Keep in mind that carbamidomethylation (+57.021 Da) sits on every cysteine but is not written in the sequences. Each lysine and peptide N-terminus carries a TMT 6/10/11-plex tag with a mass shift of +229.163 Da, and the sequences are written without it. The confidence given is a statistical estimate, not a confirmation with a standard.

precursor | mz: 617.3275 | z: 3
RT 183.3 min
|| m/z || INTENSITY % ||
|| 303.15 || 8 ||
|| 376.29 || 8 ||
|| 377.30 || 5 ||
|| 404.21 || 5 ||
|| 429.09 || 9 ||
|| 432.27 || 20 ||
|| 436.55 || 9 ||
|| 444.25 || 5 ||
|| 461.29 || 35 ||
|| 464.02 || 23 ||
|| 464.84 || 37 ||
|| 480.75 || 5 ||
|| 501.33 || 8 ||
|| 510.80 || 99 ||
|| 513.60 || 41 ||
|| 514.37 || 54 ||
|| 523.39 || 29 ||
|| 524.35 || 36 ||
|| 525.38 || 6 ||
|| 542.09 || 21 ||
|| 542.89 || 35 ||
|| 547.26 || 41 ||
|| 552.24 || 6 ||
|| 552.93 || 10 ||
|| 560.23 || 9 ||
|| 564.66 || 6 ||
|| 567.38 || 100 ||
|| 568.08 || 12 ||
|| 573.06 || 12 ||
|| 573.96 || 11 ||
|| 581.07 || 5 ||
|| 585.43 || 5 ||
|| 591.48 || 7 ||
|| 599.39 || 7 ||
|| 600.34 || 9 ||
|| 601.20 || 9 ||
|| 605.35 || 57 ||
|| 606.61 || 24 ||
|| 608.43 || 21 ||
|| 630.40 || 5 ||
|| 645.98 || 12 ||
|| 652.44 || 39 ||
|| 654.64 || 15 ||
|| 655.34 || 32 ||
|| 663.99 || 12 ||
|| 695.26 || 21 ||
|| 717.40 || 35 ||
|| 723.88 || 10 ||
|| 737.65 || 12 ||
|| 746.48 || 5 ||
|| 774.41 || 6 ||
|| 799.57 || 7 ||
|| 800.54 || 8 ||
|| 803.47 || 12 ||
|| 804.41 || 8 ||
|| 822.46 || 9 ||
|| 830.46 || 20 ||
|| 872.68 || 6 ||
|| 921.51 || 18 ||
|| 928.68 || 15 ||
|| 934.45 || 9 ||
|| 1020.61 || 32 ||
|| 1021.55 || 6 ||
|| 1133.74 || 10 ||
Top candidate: GLFCDVVLVADEQR (high)
Explained intensity: 40%; Bonds covered: 7 of 13; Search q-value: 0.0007; Source protein: Kelch-like protein 36 (KLHL36, Q8N4N3); Precursor neutral mass: 1848.961 Da; Order taken from the database: G1-D5, V9-A10, Q13-R14
Peak identities:
mz,ion
303.15,y2
432.27,y3
547.26,y4
717.40,y6
830.46,y7
822.46,b5
921.51,b6
461.29,b6++
1020.61,b7
510.80,b7++
1133.74,b8
567.38,b8++
774.41,b12++
600.34,y5-H2O
652.44,y11++ or b10++
1021.55,b7 isotope

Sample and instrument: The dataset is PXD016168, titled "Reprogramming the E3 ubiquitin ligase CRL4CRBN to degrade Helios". The sample was sourced from Homo sapiens. Sample conditions: run type: fraction series; strain: Jurkat; material: cells; health: T-cell acute lymphoblastic leukemia cell line; time: 4 hours; tmt channels: vehicle (DMSO) x3, ALV1 1 µM, ALV2 1 µM; fraction: 22. Proteins were subjected to digestion with trypsin. Run on Orbitrap Fusion Lumos, fragmented with CID. MS2 resolution: low (0.5 m/z tolerance).